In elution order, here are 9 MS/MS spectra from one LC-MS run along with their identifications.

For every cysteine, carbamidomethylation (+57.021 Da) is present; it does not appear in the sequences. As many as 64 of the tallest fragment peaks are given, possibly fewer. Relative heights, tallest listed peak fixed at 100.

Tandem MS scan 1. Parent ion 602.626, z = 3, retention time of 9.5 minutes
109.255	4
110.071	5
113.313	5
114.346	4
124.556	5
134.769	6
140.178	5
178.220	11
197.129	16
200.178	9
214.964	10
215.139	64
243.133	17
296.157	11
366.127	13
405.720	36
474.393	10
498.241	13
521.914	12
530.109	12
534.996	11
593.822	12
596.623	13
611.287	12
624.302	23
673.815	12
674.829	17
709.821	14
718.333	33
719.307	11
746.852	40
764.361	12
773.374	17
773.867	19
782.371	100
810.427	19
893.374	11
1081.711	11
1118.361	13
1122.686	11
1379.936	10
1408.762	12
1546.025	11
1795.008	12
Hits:
- ELAGSTGQHDQRHAGNK, 90%
Peak annotations:
109.255	4	?
110.071	5	immonium H
113.313	5	?
114.346	4	?
124.556	5	?
134.769	6	?
140.178	5	?
178.220	11	?
197.129	16	?
200.178	9	?
214.964	10	?
215.139	64	a2+
243.133	17	b2+
296.157	11	b3-H2O+
366.127	13	?
405.720	36	y7++
474.393	10	?
498.241	13	y14+++
521.914	12	y15+++
530.109	12	?
534.996	11	?
593.822	12	?
596.623	13	prec-H2O+++
611.287	12	?
624.302	23	y11++
673.815	12	?
674.829	17	y12++
709.821	14	?
718.333	33	?
719.307	11	?
746.852	40	y14++
764.361	12	b15-H2O++
773.374	17	?
773.867	19	?
782.371	100	y15++
810.427	19	y7+
893.374	11	?
1081.711	11	?
1118.361	13	?
1122.686	11	?
1379.936	10	?
1408.762	12	?
1546.025	11	?
1795.008	12	?

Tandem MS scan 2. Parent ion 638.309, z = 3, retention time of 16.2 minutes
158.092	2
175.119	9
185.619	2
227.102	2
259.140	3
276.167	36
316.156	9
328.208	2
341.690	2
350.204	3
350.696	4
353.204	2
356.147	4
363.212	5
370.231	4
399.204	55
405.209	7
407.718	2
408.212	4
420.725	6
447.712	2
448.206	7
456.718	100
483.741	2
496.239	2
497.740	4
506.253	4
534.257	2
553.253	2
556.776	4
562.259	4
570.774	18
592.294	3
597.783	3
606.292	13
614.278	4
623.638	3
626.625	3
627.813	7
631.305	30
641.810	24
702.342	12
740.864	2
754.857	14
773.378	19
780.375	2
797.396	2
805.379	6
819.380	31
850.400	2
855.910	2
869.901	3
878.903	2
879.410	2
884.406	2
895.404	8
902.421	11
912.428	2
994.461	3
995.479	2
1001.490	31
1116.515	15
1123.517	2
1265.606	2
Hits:
- GRRPSQDDVEAAPEETR, 99%
Peak annotations:
158.092	2	y1-NH3+
175.119	9	y1+
185.619	2	b3++
227.102	2	int. PE
259.140	3	y2-NH3+
276.167	36	y2+
316.156	9	y5++
328.208	2	?
341.690	2	b6++
350.204	3	?
350.696	4	?
353.204	2	b3-NH3+
356.147	4	int. PEE
363.212	5	?
370.231	4	b3+
399.204	55	b7++
405.209	7	y3+
407.718	2	?
408.212	4	?
420.725	6	?
447.712	2	b8-H2O++
448.206	7	b8-NH3++
456.718	100	b8++
483.741	2	?
496.239	2	?
497.740	4	b9-NH3++
506.253	4	b9++
534.257	2	y4+
553.253	2	?
556.776	4	?
562.259	4	b10-NH3++
570.774	18	b10++
592.294	3	?
597.783	3	b11-NH3++
606.292	13	b11++
614.278	4	y5-NH3+
623.638	3	?
626.625	3	?
627.813	7	?
631.305	30	y5+
641.810	24	b12++
702.342	12	y6+
740.864	2	?
754.857	14	b14++
773.378	19	y7+
780.375	2	b7-NH3+
797.396	2	b7+
805.379	6	?
819.380	31	b15++
850.400	2	y15++
855.910	2	?
869.901	3	b16++
878.903	2	?
879.410	2	?
884.406	2	y8-H2O+
895.404	8	b8-NH3+
902.421	11	y8+
912.428	2	b8+
994.461	3	b9-NH3+
995.479	2	?
1001.490	31	y9+
1116.515	15	y10+
1123.517	2	b10-NH3+
1265.606	2	?

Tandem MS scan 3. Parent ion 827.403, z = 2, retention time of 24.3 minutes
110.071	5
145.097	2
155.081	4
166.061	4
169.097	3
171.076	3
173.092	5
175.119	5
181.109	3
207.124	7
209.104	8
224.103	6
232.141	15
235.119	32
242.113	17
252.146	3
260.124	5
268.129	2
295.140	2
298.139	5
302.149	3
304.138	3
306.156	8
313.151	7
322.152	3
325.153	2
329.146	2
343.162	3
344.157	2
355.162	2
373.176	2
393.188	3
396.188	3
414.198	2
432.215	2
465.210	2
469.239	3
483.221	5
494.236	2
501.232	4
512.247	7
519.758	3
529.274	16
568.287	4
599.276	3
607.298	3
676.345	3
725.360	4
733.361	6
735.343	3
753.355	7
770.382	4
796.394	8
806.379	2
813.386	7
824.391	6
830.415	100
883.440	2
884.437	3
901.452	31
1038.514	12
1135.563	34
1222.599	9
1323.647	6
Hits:
- ATSATSPHAPGFPAEGR, 99%
Peak annotations:
110.071	5	immonium H
145.097	2	a2+
155.081	4	b2-H2O+
166.061	4	?
169.097	3	int. AP
171.076	3	?
173.092	5	b2+
175.119	5	y1+
181.109	3	int. HA-CO
207.124	7	int. PH-CO
209.104	8	int. HA
224.103	6	?
232.141	15	y2+
235.119	32	int. PH
242.113	17	b3-H2O+
252.146	3	?
260.124	5	b3+
268.129	2	?
295.140	2	?
298.139	5	int. PAE
302.149	3	int. PGF
304.138	3	?
306.156	8	int. PHA
313.151	7	b4-H2O+
322.152	3	int. SPH
325.153	2	?
329.146	2	?
343.162	3	?
344.157	2	y3-NH3+
355.162	2	int. PAEG
373.176	2	?
393.188	3	int. SPHA
396.188	3	?
414.198	2	b5-H2O+
432.215	2	b5+
465.210	2	?
469.239	3	?
483.221	5	?
494.236	2	?
501.232	4	b6-H2O+
512.247	7	y5-NH3+
519.758	3	y10++
529.274	16	y5+
568.287	4	y11++
599.276	3	?
607.298	3	int. PHAPGF
676.345	3	y6+
725.360	4	a8+
733.361	6	y7+
735.343	3	b8-H2O+
753.355	7	b8+
770.382	4	?
796.394	8	a9+
806.379	2	b9-H2O+
813.386	7	y8-NH3+
824.391	6	b9+
830.415	100	y8+
883.440	2	y9-H2O+
884.437	3	y9-NH3+
901.452	31	y9+
1038.514	12	y10+
1135.563	34	y11+
1222.599	9	b13+
1323.647	6	y13+

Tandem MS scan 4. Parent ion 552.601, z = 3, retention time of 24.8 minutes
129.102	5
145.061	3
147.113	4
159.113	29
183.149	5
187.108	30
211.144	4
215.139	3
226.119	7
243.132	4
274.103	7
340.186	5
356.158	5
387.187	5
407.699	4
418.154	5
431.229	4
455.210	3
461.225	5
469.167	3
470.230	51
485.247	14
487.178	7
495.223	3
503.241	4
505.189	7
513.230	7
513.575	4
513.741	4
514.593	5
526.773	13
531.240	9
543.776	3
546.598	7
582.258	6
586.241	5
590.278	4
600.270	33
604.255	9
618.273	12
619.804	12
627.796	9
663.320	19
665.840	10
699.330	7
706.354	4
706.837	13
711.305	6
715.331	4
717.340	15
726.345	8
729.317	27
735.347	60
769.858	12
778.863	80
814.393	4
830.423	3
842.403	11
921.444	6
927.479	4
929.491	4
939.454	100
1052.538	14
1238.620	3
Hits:
- VSGSSGELPLEDGGSHK, 99%
Peak annotations:
129.102	5	y1-H2O+
145.061	3	int. SG
147.113	4	y1+
159.113	29	a2+
183.149	5	int. LP-CO
187.108	30	b2+
211.144	4	int. LP
215.139	3	int. EL-CO
226.119	7	b3-H2O+
243.132	4	int. EL
274.103	7	int. SGE
340.186	5	int. ELP
356.158	5	y7-H2O++
387.187	5	int. SGEL
407.699	4	?
418.154	5	?
431.229	4	?
455.210	3	int. PLED
461.225	5	y9-H2O++
469.167	3	?
470.230	51	y9++
485.247	14	y5+
487.178	7	?
495.223	3	?
503.241	4	?
505.189	7	?
513.230	7	?
513.575	4	?
513.741	4	?
514.593	5	?
526.773	13	y10++
531.240	9	?
543.776	3	?
546.598	7	prec-H2O+++
582.258	6	y6-H2O+
586.241	5	b7-H2O+
590.278	4	?
600.270	33	y6+
604.255	9	b7+
618.273	12	?
619.804	12	y12++
627.796	9	?
663.320	19	y13++
665.840	10	?
699.330	7	b8-H2O+
706.354	4	?
706.837	13	y14++
711.305	6	y7-H2O+
715.331	4	?
717.340	15	b8+
726.345	8	y15-H2O++
729.317	27	y7+
735.347	60	y15++
769.858	12	y16-H2O++
778.863	80	y16++
814.393	4	b9+
830.423	3	?
842.403	11	y8+
921.444	6	y9-H2O+
927.479	4	b10+
929.491	4	?
939.454	100	y9+
1052.538	14	y10+
1238.620	3	?

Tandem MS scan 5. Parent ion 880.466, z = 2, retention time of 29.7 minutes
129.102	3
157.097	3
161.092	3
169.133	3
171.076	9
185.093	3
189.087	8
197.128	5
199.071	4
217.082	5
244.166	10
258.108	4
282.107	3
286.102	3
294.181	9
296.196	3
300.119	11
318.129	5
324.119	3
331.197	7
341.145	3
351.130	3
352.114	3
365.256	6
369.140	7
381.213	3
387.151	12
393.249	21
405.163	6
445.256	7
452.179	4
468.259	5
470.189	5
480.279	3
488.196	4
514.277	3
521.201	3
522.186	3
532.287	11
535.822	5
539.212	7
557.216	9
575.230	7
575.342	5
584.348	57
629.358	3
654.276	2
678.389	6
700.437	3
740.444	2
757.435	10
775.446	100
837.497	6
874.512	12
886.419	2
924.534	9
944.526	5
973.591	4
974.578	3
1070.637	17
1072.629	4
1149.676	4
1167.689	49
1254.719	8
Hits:
- TSESTSPPVVPPLHSPK, 99%
Peak annotations:
129.102	3	y1-H2O+
157.097	3	int. SP-CO
161.092	3	a2+
169.133	3	int. PV-CO
171.076	9	b2-H2O+
185.093	3	int. SP
189.087	8	b2+
197.128	5	int. PV
199.071	4	int. SE-H2O
217.082	5	int. SE
244.166	10	y2+
258.108	4	?
282.107	3	?
286.102	3	?
294.181	9	int. PPV
296.196	3	int. PVV
300.119	11	b3-H2O+
318.129	5	b3+
324.119	3	?
331.197	7	y3+
341.145	3	?
351.130	3	?
352.114	3	?
365.256	6	?
369.140	7	?
381.213	3	int. SPPV
387.151	12	b4-H2O+
393.249	21	int. PPVV
405.163	6	b4+
445.256	7	int. PPLH
452.179	4	?
468.259	5	y4+
470.189	5	?
480.279	3	?
488.196	4	b5-H2O+
514.277	3	?
521.201	3	?
522.186	3	?
532.287	11	int. PPLHS
535.822	5	y10++
539.212	7	?
557.216	9	?
575.230	7	b6-H2O+
575.342	5	y11-H2O++
584.348	57	y11++
629.358	3	?
654.276	2	?
678.389	6	y6+
700.437	3	?
740.444	2	?
757.435	10	y7-H2O+
775.446	100	y7+
837.497	6	?
874.512	12	y8+
886.419	2	b9+
924.534	9	?
944.526	5	?
973.591	4	y9+
974.578	3	?
1070.637	17	y10+
1072.629	4	?
1149.676	4	y11-H2O+
1167.689	49	y11+
1254.719	8	y12+

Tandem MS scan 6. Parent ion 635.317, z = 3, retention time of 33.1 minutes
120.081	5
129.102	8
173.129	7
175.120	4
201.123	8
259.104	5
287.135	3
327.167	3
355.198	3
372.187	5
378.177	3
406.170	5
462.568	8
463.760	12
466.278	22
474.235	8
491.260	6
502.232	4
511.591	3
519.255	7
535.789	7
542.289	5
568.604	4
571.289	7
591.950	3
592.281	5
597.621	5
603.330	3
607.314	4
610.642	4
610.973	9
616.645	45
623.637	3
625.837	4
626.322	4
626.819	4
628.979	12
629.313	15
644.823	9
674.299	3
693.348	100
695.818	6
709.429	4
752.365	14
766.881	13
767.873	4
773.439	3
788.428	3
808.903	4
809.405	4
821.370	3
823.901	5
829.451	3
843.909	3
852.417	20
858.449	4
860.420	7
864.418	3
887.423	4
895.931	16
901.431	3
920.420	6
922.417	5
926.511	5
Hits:
- LSGNFPFACHGLHPPPR, 99%
Peak annotations:
120.081	5	immonium F
129.102	8	?
173.129	7	a2+
175.120	4	y1+
201.123	8	b2+
259.104	5	int. SGN
287.135	3	?
327.167	3	?
355.198	3	?
372.187	5	b4+
378.177	3	?
406.170	5	int. SGNF
462.568	8	?
463.760	12	?
466.278	22	y4+
474.235	8	?
491.260	6	a5+
502.232	4	b5-NH3+
511.591	3	?
519.255	7	b5+
535.789	7	?
542.289	5	?
568.604	4	?
571.289	7	y10++
591.950	3	?
592.281	5	?
597.621	5	y16+++
603.330	3	y5+
607.314	4	?
610.642	4	?
610.973	9	?
616.645	45	?
623.637	3	?
625.837	4	?
626.322	4	?
626.819	4	?
628.979	12	?
629.313	15	prec-H2O+++
644.823	9	y11++
674.299	3	?
693.348	100	y12++
695.818	6	?
709.429	4	?
752.365	14	?
766.881	13	y13++
767.873	4	?
773.439	3	y7+
788.428	3	?
808.903	4	?
809.405	4	?
821.370	3	?
823.901	5	y14++
829.451	3	?
843.909	3	y15-NH3++
852.417	20	y15++
858.449	4	?
860.420	7	?
864.418	3	?
887.423	4	y16-NH3++
895.931	16	y16++
901.431	3	?
920.420	6	?
922.417	5	?
926.511	5	?

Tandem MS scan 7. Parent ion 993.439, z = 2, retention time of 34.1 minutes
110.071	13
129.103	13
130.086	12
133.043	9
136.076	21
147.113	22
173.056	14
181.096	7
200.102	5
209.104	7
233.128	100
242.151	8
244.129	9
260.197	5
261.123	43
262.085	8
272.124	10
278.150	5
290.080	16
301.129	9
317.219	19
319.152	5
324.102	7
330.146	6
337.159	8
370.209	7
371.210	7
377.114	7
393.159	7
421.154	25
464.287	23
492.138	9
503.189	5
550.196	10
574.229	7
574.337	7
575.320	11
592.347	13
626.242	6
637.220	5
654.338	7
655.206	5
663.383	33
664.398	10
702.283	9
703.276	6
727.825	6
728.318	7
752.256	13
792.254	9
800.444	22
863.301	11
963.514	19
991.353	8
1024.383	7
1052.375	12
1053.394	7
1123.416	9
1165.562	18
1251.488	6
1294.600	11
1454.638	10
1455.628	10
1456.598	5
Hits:
- DGVPYCESDYHAQFGIK, 99%
Peak annotations:
110.071	13	immonium H
129.103	13	y1-H2O+
130.086	12	y1-NH3+
133.043	9	immonium C(cam)
136.076	21	immonium Y
147.113	22	y1+
173.056	14	b2+
181.096	7	?
200.102	5	?
209.104	7	?
233.128	100	?
242.151	8	?
244.129	9	a3+
260.197	5	y2+
261.123	43	?
262.085	8	?
272.124	10	b3+
278.150	5	?
290.080	16	?
301.129	9	?
317.219	19	y3+
319.152	5	?
324.102	7	?
330.146	6	?
337.159	8	int. HAQ
370.209	7	?
371.210	7	?
377.114	7	int. CES
393.159	7	?
421.154	25	int. PYC
464.287	23	y4+
492.138	9	int. CESD
503.189	5	int. SDYH
550.196	10	int. PYCE
574.229	7	?
574.337	7	?
575.320	11	y5-NH3+
592.347	13	y5+
626.242	6	?
637.220	5	?
654.338	7	?
655.206	5	?
663.383	33	y6+
664.398	10	?
702.283	9	?
703.276	6	?
727.825	6	y12++
728.318	7	?
752.256	13	int. PYCESD
792.254	9	?
800.444	22	y7+
863.301	11	?
963.514	19	y8+
991.353	8	?
1024.383	7	?
1052.375	12	?
1053.394	7	?
1123.416	9	?
1165.562	18	y10+
1251.488	6	?
1294.600	11	y11+
1454.638	10	y12+
1455.628	10	?
1456.598	5	?

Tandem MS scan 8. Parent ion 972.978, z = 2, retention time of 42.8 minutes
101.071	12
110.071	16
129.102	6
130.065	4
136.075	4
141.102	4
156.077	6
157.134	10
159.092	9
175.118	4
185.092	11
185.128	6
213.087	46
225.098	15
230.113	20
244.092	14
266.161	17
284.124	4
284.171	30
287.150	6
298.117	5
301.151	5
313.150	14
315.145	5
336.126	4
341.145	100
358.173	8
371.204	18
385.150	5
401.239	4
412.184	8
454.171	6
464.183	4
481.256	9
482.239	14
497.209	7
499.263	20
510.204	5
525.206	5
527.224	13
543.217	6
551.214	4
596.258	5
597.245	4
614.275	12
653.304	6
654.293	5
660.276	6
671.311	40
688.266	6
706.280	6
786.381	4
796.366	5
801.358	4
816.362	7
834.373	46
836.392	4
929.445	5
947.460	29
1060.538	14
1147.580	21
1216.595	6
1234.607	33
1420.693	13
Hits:
- IAPDQWSSLLYGDQSHK, 99%
Peak annotations:
101.071	12	immonium Q
110.071	16	immonium H
129.102	6	y1-H2O+
130.065	4	?
136.075	4	immonium Y
141.102	4	?
156.077	6	?
157.134	10	a2+
159.092	9	immonium W
175.118	4	?
185.092	11	int. PD-CO
185.128	6	b2+
213.087	46	int. PD
225.098	15	int. SH
230.113	20	?
244.092	14	int. DQ
266.161	17	y2-H2O+
284.124	4	int. APD
284.171	30	y2+
287.150	6	int. QW-CO
298.117	5	?
301.151	5	?
313.150	14	?
315.145	5	int. QW
336.126	4	?
341.145	100	int. PDQ
358.173	8	?
371.204	18	y3+
385.150	5	?
401.239	4	int. SSLL
412.184	8	int. APDQ
454.171	6	?
464.183	4	?
481.256	9	y4-H2O+
482.239	14	y4-NH3+
497.209	7	?
499.263	20	y4+
510.204	5	?
525.206	5	?
527.224	13	int. PDQW
543.217	6	?
551.214	4	?
596.258	5	?
597.245	4	?
614.275	12	?
653.304	6	y6-H2O+
654.293	5	?
660.276	6	?
671.311	40	y6+
688.266	6	?
706.280	6	?
786.381	4	?
796.366	5	?
801.358	4	?
816.362	7	y7-H2O+
834.373	46	y7+
836.392	4	?
929.445	5	y8-H2O+
947.460	29	y8+
1060.538	14	y9+
1147.580	21	y10+
1216.595	6	y11-H2O+
1234.607	33	y11+
1420.693	13	y12+

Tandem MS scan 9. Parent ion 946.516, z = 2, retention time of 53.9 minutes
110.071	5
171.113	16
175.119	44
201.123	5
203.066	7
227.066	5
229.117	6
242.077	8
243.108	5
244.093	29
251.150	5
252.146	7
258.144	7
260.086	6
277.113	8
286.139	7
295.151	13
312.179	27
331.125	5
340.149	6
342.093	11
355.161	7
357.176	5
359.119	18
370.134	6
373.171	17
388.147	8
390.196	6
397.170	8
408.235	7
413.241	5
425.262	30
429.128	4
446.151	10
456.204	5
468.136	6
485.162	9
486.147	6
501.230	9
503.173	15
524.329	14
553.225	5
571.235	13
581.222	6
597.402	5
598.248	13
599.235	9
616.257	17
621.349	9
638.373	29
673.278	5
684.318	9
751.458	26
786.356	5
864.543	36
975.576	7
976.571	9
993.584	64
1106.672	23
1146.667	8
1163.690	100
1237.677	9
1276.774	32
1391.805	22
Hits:
- IGSDQDLGIELLNVLHR, 99%
Peak annotations:
110.071	5	immonium H
171.113	16	b2+
175.119	44	y1+
201.123	5	int. DL-CO
203.066	7	int. SD
227.066	5	?
229.117	6	int. DL
242.077	8	int. GSD-H2O
243.108	5	?
244.093	29	int. DQ
251.150	5	int. LH
252.146	7	?
258.144	7	b3+
260.086	6	int. GSD
277.113	8	?
286.139	7	int. DLG
295.151	13	y2-NH3+
312.179	27	y2+
331.125	5	int. SDQ
340.149	6	?
342.093	11	?
355.161	7	b4-H2O+
357.176	5	int. QDL
359.119	18	int. DQD
370.134	6	?
373.171	17	b4+
388.147	8	int. GSDQ
390.196	6	?
397.170	8	?
408.235	7	y3-NH3+
413.241	5	int. LGIE
425.262	30	y3+
429.128	4	?
446.151	10	int. SDQD
456.204	5	?
468.136	6	?
485.162	9	?
486.147	6	?
501.230	9	b5+
503.173	15	?
524.329	14	y4+
553.225	5	?
571.235	13	?
581.222	6	?
597.402	5	?
598.248	13	b6-H2O+
599.235	9	b6-NH3+
616.257	17	b6+
621.349	9	y5-NH3+
638.373	29	y5+
673.278	5	?
684.318	9	?
751.458	26	y6+
786.356	5	b8+
864.543	36	y7+
975.576	7	y8-H2O+
976.571	9	?
993.584	64	y8+
1106.672	23	y9+
1146.667	8	y10-NH3+
1163.690	100	y10+
1237.677	9	?
1276.774	32	y11+
1391.805	22	y12+

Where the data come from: Precursor fragmentation: HCD. Sample: chemically synthesised peptides.